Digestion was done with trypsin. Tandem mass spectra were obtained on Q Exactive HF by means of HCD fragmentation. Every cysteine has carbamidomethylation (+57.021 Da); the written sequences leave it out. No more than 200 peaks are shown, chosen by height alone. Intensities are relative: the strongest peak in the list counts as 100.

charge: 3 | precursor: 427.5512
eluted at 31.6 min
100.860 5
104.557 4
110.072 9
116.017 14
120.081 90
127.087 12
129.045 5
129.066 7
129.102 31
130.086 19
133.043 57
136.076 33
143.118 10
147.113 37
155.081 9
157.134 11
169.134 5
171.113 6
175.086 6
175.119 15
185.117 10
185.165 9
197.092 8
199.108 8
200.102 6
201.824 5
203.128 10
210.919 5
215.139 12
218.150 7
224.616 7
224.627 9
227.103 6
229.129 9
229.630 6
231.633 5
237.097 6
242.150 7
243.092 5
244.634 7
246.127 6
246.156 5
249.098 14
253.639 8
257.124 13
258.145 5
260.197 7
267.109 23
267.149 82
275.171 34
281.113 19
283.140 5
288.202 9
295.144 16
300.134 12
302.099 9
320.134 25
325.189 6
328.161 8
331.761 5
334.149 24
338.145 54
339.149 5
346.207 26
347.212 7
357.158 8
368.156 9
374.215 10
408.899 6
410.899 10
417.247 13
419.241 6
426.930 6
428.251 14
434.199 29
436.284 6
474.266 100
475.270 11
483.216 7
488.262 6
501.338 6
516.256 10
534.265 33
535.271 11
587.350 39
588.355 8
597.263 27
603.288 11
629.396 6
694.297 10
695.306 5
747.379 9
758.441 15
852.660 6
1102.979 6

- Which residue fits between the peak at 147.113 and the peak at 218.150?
  The gap comes to 71.037. The residue that fits is alanine (A), residue mass 71.037.

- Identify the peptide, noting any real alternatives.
    EHAPVCLGAAGAK	almost certain, 99%

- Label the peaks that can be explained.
  - y6, 474.266
- Imm-C(cam), 133.043
- b3, 338.145
- y7, 587.350
- y1, 147.113
- y3, 275.171
- b5, 534.265
- y1-H2O, 129.102
- y4, 346.207
- b3-H2O, 320.134
- b2, 267.109
- y1-NH3, 130.086
- b2-H2O, 249.098
- y5, 417.247
- internal GAAG, 257.124
- y6 isotope, 475.270
- b5 isotope, 535.271
- b6, 694.297
- b5-H2O, 516.256
- Imm-H, 110.072
- y8, 747.379
- y7 isotope, 588.355
- internal PVC, 357.158
- y2, 218.150
- y4 isotope, 347.212
- internal LGA, 242.150
- internal GAA, 200.102
- b3 isotope, 339.149
- b6 isotope, 695.306
- y3-NH3, 258.145

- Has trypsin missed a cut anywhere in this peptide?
  Missed sites: 0.

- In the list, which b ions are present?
  b2, b3, b5 and b6.

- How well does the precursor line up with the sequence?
  Theory gives m/z 427.5520; the error is then -2.0 ppm.